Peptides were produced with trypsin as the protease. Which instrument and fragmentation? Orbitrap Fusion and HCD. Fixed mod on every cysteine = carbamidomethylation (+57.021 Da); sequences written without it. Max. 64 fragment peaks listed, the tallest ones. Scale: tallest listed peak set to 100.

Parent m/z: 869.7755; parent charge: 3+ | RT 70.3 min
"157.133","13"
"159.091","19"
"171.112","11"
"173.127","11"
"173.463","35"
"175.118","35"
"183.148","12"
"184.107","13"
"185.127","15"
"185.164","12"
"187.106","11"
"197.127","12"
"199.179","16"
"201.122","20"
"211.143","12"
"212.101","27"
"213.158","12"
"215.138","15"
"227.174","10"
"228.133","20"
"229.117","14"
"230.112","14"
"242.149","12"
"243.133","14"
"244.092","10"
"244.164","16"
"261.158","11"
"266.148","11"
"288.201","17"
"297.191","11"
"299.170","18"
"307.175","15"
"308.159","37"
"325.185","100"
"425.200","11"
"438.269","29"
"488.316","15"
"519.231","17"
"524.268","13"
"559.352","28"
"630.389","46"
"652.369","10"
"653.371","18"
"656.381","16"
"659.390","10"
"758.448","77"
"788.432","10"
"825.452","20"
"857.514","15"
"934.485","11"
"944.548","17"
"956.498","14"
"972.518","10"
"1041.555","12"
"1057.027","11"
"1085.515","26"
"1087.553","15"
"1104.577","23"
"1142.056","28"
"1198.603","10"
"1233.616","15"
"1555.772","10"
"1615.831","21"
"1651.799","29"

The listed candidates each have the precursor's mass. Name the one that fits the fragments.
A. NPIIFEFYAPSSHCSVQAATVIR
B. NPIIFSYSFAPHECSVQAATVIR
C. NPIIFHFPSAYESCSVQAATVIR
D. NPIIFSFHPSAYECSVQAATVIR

It's D: NPIIFSFHPSAYECSVQAATVIR. Number of matched b and y ions: 15 for A, 16 for B, 15 for C and 18 for D.

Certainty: high, 99%
Peak annotations:
  173.127 internal TV-CO
  175.118 y1
  183.148 internal PI-CO
  184.107 a2
  185.164 internal VI-CO
  187.106 internal SV
  199.179 internal II-CO
  201.122 internal TV
  211.143 internal PI
  212.101 b2
  213.158 internal VI
  227.174 internal II
  228.133 internal VQ
  261.158 internal IF
  288.201 y2
  297.191 a3
  299.170 internal VQA
  307.175 b3-H2O
  308.159 b3-NH3
  325.185 b3
  438.269 b4
  488.316 y4
  519.231 internal FSFH
  559.352 y5
  630.389 y6
  758.448 y7
  857.514 y8
  944.548 y9
  956.498 b8
  1085.515 y19++
  1087.553 y10-NH3
  1104.577 y10
  1142.056 y20++
  1198.603 y21++
  1233.616 y11
  1651.799 y15